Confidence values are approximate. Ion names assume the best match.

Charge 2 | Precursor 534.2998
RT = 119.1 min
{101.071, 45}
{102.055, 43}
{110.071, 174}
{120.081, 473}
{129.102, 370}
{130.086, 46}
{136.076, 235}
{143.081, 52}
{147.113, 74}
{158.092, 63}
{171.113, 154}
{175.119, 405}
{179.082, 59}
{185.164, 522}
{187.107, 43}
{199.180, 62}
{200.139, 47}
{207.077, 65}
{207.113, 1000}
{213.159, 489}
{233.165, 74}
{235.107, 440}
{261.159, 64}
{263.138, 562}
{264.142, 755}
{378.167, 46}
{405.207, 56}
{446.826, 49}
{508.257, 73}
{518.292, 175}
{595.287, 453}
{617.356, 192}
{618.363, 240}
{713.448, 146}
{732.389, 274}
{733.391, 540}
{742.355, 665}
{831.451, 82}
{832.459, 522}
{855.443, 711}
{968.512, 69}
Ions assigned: 120.081 Imm-F, 158.092 y1-NH3, 175.119 y1, 185.164 a2, 213.159 b2, 508.257 y4, 595.287 y5, 742.355 y6, 855.443 y7
ID: VLLFSTMTR
Conf.: high
Lower-ranked matches: none in contention
Molecular formula: C48H82N12O13S | Monoisotopic mass: 1066.5845 Da | Share of listed intensity explained: 36% | Cleavages seen: 5 of 8 | Neutral mass: 1066.585 Da

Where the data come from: Proteolysis was carried out with trypsin. Instrument used: Q Exactive.